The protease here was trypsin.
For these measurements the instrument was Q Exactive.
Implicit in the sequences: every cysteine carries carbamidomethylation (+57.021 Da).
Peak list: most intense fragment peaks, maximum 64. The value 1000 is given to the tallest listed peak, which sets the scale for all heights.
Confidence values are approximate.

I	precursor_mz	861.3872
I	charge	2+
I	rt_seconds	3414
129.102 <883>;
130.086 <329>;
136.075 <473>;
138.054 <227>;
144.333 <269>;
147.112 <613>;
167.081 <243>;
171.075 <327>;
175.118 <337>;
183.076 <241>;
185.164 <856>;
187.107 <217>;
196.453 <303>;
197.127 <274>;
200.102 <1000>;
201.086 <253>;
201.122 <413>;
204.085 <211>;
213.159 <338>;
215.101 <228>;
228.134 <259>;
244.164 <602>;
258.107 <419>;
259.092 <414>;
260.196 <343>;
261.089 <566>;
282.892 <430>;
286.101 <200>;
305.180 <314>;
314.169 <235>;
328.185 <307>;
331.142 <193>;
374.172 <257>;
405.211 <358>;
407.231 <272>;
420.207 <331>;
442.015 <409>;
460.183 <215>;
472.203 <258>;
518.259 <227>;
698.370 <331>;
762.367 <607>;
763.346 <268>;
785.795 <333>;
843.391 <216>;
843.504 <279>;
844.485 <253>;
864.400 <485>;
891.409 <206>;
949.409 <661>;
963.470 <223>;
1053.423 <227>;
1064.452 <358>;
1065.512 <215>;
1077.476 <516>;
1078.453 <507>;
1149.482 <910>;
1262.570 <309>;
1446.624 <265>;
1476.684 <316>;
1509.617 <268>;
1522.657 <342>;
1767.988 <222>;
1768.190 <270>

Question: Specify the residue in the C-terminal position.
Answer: Lysine, i.e. K.

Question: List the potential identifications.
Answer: AQMELAEGEEDVDTGK
Probability: 90%

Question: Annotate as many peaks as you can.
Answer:
- 129.102: y1-H2O
- 130.086: y1-NH3
- 147.112: y1
- 183.076: b2-NH3
- 187.107: y2-NH3
- 200.102: b2
- 258.107: internal AEG
- 305.180: y3
- 314.169: internal ELA
- 331.142: b3
- 374.172: internal MEL
- 420.207: y4
- 460.183: b4
- 763.346: y7
- 949.409: y9
- 1078.453: y10
- 1149.482: y11
- 1262.570: y12
- 1522.657: y14

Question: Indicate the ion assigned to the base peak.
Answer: The ion b2 accounts for m/z 200.102: the first 2 residues (AQ), charge 1+.

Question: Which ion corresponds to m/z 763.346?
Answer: The identity of the m/z 763.346 peak is y7: the last 7 residues (EDVDTGK), charge 1+.

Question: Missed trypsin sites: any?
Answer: None present.